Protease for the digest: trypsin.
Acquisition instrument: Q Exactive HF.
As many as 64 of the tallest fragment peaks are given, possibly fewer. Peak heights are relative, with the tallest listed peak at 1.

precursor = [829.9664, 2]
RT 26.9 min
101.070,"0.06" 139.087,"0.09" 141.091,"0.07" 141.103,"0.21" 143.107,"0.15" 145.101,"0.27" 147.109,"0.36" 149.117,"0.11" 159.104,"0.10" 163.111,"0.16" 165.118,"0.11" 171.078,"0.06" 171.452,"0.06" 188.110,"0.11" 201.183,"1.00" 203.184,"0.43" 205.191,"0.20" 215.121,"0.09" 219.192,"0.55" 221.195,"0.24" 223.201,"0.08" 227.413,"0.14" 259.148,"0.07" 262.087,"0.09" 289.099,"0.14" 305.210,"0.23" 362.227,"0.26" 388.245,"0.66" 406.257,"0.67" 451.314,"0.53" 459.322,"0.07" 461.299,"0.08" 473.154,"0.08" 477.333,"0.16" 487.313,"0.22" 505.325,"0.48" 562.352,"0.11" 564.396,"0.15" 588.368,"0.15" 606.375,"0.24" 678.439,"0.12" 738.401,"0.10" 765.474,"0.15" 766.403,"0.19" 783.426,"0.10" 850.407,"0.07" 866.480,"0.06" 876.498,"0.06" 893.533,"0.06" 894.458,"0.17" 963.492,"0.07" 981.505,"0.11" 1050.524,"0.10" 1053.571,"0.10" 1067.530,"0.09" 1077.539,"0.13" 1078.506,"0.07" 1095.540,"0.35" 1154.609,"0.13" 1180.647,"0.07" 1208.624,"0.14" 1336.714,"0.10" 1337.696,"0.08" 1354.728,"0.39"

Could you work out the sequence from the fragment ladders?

The precursor at m/z 829.9664, charge 2+, has a neutral mass of 1657.918 Da.

Reading from the C-terminal end, the y series starts at water plus a proton (19.018):
y1 451.314: +432.296 = K(+304.21)
y2 564.396: +113.082 = L/I
y3 678.439: +114.043 = N
y4 765.474: +87.035 = S
y5 893.533: +128.059 = Q
y6 1053.571: +160.038 = C(+57.02)
y7 1154.609: +101.038 = T
Subtract the last y ion from the whole peptide (MH+): 504.32 = tentatively L/I + S, or T + V, after taking off the terminal +304.21, order unknown

With a proton (1.007) as the starting point, the b ladder from the N-terminus reads:
b1 406.257: +405.250 = T with the terminal +304.21
b2 505.325: +99.068 = V
b3 606.375: +101.050 = T
b4 766.403: +160.028 = C(+57.02)
b5 894.458: +128.055 = Q
b6 981.505: +87.047 = S
b7 1095.540: +114.035 = N
b8 1208.624: +113.084 = L/I
From the final b ion to the whole peptide (MH+ minus water): 432.29 = K(+304.21)

Matched to [iTRAQ8plex]-TVTC[Carbamidomethyl]QSNLK[iTRAQ8plex], 1657.928 Da calc. The masses do not tell L from I, so that choice is not read from the ladders.

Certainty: firm, 99%
Ion assignments: 101.070 imm. Q, 305.210 tag ion, 406.257 b1, 451.314 y1, 477.333 a2, 487.313 b2-H2O, 505.325 b2, 564.396 y2, 588.368 b3-H2O, 606.375 b3, 678.439 y3, 765.474 y4, 766.403 b4, 876.498 y5-NH3, 893.533 y5, 894.458 b5, 963.492 b6-H2O, 981.505 b6, 1053.571 y6, 1077.539 b7-H2O, 1078.506 b7-NH3, 1095.540 b7, 1154.609 y7, 1208.624 b8